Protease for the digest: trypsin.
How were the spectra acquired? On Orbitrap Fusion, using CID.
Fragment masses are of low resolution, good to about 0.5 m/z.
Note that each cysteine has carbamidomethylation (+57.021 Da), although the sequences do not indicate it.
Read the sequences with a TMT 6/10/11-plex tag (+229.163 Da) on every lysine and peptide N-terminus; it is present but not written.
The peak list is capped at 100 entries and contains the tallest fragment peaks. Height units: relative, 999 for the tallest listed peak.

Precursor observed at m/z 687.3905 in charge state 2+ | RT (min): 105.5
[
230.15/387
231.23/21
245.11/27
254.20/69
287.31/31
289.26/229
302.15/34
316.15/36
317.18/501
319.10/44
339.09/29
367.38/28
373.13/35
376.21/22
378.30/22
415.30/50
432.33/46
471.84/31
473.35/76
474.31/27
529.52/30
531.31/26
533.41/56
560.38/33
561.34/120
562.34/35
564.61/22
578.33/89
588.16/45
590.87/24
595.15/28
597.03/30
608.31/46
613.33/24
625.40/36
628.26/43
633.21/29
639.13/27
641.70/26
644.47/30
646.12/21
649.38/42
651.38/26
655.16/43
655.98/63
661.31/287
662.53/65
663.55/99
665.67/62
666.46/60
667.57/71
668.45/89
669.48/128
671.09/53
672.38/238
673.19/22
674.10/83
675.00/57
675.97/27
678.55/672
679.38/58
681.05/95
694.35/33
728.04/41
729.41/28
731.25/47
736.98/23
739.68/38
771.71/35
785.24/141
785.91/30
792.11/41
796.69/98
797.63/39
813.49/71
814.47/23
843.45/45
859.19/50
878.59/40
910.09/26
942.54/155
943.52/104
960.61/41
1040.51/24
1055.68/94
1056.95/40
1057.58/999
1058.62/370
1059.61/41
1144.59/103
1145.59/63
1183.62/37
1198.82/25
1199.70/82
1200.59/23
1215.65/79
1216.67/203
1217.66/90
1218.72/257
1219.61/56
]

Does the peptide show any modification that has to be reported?
Nope.

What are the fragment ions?
319.10	y3
432.33	y4
531.31	y5
813.49	y8
960.61	y9
1057.58	y10
317.18	b1
561.34	b3
843.45	b6
942.54	b7
1055.68	b8
1199.70	b10
245.11	y2-NH3
302.15	y3-NH3
668.45	y7-NH3
672.38	b4-NH3
289.26	a1
533.41	a3
661.31	a4
678.55	precursor-H2O^2+
562.34	b3 13C
673.19	b4-NH3 13C
814.47	y8 13C
1058.62	y10 13C
1200.59	b10 13C

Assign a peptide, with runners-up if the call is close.
SPFQPGVLGSR, very high, 99%